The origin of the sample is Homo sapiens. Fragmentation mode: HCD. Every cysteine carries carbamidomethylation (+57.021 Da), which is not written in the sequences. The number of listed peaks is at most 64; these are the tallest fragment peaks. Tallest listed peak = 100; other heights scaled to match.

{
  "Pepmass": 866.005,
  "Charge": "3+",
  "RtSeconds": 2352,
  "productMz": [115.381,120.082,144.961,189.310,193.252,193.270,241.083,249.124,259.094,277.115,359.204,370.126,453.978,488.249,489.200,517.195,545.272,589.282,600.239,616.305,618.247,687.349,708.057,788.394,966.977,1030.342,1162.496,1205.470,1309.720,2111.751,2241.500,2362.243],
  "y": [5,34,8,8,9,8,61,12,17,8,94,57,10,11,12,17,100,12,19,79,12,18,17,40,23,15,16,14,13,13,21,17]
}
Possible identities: {"[Gln->pyro-Glu]-QEEFTDGEEEEEEEDTAAGEPSR": "highly likely"}
PTMs: cyclisation to pyroglutamate on the N-terminus
Formula: C104H150N26O52
Calculated mass: 2594.9892 Da
Matched intensity: 73%
Cleavages seen: 10 of 22
Stretches of unproven order: Q1-E2, D6-D15, P21-R23
Peak annotations:
imm. F 120.08
b2 241.08
internal FT 249.12
internal EE 259.09
y3 359.20
b3 370.13
y4 488.25
a4 489.20
b4 517.20
y5 545.27
b5-H2O 600.24
y6 616.31
b5 618.25
y7 687.35
y8 788.39